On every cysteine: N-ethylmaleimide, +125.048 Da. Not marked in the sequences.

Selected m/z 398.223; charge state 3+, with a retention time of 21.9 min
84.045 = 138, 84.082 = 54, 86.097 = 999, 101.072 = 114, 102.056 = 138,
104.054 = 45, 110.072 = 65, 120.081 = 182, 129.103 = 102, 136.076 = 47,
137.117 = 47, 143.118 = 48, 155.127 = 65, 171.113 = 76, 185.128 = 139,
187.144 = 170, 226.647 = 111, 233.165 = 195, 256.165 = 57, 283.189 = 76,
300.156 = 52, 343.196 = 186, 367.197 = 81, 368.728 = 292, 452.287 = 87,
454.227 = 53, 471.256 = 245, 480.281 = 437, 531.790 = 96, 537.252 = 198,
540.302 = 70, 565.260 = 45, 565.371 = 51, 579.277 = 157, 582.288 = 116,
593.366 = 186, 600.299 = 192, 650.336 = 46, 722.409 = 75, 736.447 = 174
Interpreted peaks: 185.13 is y1 | 256.17 is y2 | 343.20 is y3 | 471.26 is y4 | 600.30 is y5 | 367.20 is b3 | 480.28 is b4 | 593.37 is b5 | 722.41 is b6 | 454.23 is y4-NH3 | 582.29 is y5-H2O | 452.29 is a4 | 565.37 is a5 | 84.05 is Imm-E-H2O | 86.10 is Imm-L/I | 101.07 is Imm-Q | 102.06 is Imm-E
Peptide matches:
1. AR(+10)EIIEQSAR(+10) | 99%
PTMs: a heavy SILAC label on R2 and a heavy SILAC label on R10
Formula: C36[13C]12H85N9[15N]8O17
Calculated mass: 1191.6475 Da
Matched intensity: 58%
Bond coverage: 7 of 9
Source protein: RE73310p (CG30493;CG30496;l(2)08492, Q7JRC9)
Observed mass: 1191.647 Da

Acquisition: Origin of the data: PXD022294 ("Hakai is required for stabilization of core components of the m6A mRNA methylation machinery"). The sample was prepared from Drosophila melanogaster. Conditions of this sample: strain: S2R+; material: cells; silac mix: Hakai knockdown (heavy) vs lacZ control knockdown (light), forward. Proteins were proteolysed with trypsin. The peptide ions were fragmented by HCD; the mass spectrometer was Q Exactive Plus.